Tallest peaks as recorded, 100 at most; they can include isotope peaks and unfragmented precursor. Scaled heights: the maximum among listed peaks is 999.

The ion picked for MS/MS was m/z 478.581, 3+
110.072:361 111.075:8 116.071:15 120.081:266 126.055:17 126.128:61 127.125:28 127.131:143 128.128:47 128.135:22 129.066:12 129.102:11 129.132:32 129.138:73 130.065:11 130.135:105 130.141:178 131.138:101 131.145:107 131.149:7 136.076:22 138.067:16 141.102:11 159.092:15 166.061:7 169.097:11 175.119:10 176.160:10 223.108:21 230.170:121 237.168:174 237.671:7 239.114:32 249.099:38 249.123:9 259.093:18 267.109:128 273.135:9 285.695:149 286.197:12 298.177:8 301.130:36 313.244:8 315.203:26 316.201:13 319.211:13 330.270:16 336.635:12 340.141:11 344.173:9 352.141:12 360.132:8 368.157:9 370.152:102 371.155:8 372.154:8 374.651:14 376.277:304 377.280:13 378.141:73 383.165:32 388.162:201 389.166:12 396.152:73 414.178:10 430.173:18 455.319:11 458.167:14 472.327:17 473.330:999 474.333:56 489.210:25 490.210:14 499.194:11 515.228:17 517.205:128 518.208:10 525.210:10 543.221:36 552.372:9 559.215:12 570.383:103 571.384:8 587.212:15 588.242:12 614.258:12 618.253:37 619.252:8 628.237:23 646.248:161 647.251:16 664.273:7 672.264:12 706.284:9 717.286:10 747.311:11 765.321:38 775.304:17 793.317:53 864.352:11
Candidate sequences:
#1 SYHEEFAPPK[+229.1629] (high)
Elemental formula: C64[13C]4H97N14[15N]O19
Monoisotopic mass: 1432.7190 Da
Intensity explained: 91%
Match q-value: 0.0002
Fragment matches: 110.072: immonium H; 111.075: immonium H isotope; 120.081: immonium F; 126.128: tag reporter; 127.125: tag reporter; 127.131: tag reporter; 128.128: tag reporter; 128.135: tag reporter; 129.132: tag reporter; 129.138: tag reporter; 130.135: tag reporter; 130.141: tag reporter; 131.138: tag reporter; 131.145: tag reporter; 131.149: tag reporter; 136.076: immonium Y; 141.102: internal AP-CO; 169.097: internal AP; 223.108: a2; 230.170: cleaved tag; 237.168: y2++; 237.671: y2++ isotope; 239.114: internal HE-CO; 249.099: internal HE-H2O; 259.093: internal EE; 267.109: internal HE; 273.135: internal YH-CO; 285.695: y3++; 286.197: y3++ isotope; 301.130: internal YH; 370.152: b3-H2O; 371.155: b3-H2O isotope; 376.277: y1; 377.280: y1 isotope; 378.141: internal HEE-H2O; 388.162: b3; 389.166: b3 isotope; 396.152: internal HEE; 430.173: internal YHE; 455.319: y2-H2O; 473.330: y2; 474.333: y2 isotope; 489.210: a4; 490.210: a4 isotope; 499.194: b4-H2O; 517.205: b4; 518.208: b4 isotope; 543.221: internal HEEF; 552.372: y3-H2O; 559.215: internal YHEE; 570.383: y3; 571.384: y3 isotope; 618.253: a5; 619.252: a5 isotope; 628.237: b5-H2O; 646.248: b5; 647.251: b5 isotope; 765.321: a6; 775.304: b6-H2O; 793.317: b6; 864.352: b7

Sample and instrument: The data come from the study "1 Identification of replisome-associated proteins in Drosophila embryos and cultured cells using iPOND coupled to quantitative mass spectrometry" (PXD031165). The sample under study is from Drosophila melanogaster. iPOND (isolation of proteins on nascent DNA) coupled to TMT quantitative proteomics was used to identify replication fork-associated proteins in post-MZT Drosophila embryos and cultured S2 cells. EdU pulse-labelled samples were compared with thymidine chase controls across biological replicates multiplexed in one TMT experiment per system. Recorded for this sample: extract: iPOND streptavidin pull-down of EdU-labelled nascent chromatin; multiplexed conditions: EdU pulse and thymidine chase replicates. Proteolytic enzyme: trypsin. Which fragmentation method? HCD.